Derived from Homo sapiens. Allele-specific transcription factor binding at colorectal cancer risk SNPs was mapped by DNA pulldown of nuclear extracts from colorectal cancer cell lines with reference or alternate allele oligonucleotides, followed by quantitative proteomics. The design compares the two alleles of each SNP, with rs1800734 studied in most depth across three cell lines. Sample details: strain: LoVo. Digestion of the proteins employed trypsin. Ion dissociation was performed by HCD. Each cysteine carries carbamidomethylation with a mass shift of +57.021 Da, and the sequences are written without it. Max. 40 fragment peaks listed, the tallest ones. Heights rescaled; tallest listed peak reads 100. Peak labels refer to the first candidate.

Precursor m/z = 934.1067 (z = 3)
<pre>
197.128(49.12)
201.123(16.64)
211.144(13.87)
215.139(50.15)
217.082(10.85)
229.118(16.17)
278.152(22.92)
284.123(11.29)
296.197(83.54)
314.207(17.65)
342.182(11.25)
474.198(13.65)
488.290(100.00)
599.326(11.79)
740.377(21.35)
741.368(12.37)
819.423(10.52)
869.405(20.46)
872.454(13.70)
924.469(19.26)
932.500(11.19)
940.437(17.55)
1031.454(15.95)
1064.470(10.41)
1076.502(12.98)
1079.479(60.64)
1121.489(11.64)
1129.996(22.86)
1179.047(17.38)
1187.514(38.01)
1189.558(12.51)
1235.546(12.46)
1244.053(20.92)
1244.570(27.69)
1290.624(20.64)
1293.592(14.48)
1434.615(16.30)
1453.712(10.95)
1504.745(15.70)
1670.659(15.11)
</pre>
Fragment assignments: y4 (488.290), b3-H2O (296.197), y18^2+ (1079.479), b2 (215.139), b2-H2O (197.128), y20^2+ (1187.514), y2 (278.152), y19^2+ (1129.996), y21^2+ (1244.053), b3 (314.207), TV internal (201.123), y11 (1434.615), ID internal (229.118), y22^2+ (1293.592), PI internal (211.144), PGFGD internal (474.198), y8 (1076.502), y21-NH3^2+ (1235.546), b14^2+ (741.368), y5-NH3 (599.326), y19-NH3^2+ (1121.489), DT internal (217.082)
Candidates, best first:
1. LTVIDTPGFGDHIN[+0.9840]NENCWQPIMK | 0.80
2. LTVIDTPGFGDHINN[+0.9840]ENCWQPIMK | 0.10
From protein: Septin-9 (SEPTIN9, Q9UHD8); Measured neutral mass: 2799.298 Da